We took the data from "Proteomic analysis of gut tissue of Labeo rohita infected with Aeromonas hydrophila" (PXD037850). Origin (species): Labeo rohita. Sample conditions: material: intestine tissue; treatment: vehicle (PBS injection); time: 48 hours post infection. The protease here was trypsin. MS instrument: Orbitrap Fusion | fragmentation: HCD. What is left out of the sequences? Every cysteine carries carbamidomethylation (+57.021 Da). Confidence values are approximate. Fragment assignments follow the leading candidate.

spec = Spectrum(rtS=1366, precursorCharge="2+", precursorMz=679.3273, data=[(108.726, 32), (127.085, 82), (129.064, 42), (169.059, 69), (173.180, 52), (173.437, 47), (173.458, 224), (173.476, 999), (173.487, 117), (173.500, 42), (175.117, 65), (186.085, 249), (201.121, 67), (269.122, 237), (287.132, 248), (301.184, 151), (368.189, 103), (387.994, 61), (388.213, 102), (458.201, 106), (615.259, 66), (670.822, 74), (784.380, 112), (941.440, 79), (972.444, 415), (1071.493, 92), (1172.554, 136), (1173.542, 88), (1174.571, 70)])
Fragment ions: y(10) (972.444) | b(2) (186.085) | b(3) (287.132) | b(3)-H2O (269.122) | y(3) (301.184) | y(12) (1172.554) | y(8) (784.380) | b(4)-H2O (368.189) | y(4) (388.213) | b(2)-NH3 (169.059) | internal-TV (201.121)
Possible peptides:
1. GQTVGMGTTHSPGK, probability 90%
Formula: C55H92N18O20S; Theoretical neutral mass: 1356.6456 Da; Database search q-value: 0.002; Neutral mass: 1356.640 Da